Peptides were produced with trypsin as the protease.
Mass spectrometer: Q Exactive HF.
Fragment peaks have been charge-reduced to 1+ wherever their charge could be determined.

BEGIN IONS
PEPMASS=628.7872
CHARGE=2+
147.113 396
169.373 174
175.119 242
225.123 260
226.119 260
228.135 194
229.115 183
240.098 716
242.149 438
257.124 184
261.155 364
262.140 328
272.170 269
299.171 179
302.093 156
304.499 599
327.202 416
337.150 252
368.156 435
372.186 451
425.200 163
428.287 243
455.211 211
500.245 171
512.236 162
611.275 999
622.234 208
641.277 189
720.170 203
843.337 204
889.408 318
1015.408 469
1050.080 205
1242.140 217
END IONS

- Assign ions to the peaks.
  y2 (262.14); y3 (425.20); y4 (512.24); y5 (641.28); y7 (843.34); y9 (1015.41); b2 (242.15); b2-NH3 (225.12)

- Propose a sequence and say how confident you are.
    LQTASDESYKD	very strong, 99%